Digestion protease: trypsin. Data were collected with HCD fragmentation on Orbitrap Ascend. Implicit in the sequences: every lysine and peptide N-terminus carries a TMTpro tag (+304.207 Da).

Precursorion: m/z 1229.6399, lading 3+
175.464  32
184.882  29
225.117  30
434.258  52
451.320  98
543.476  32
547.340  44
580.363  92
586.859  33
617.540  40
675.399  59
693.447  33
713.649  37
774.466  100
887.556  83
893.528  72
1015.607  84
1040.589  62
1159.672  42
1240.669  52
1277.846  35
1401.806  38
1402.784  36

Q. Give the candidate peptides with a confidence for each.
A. ELQVLQGSLETSAQSEANWAAEFAELEK [99%]

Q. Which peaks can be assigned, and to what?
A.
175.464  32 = ?
184.882  29 = ?
225.117  30 = ?
434.258  52 = b1
451.320  98 = y1
543.476  32 = ?
547.340  44 = b2
580.363  92 = y2
586.859  33 = ?
617.540  40 = ?
675.399  59 = b3
693.447  33 = y3
713.649  37 = ?
774.466  100 = b4
887.556  83 = b5
893.528  72 = y5
1015.607  84 = b6
1040.589  62 = y6
1159.672  42 = b8
1240.669  52 = y8
1277.846  35 = ?
1401.806  38 = b10
1402.784  36 = ?

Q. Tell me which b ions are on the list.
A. b1, b2, b3, b4, b5, b6, b8 and b10.

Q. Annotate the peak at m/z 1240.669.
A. The peak at m/z 1240.669 comes from y8, that is, the last 8 residues (AEFAELEK), charge 1+.

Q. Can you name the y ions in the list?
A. y1, y2, y3, y5, y6 and y8.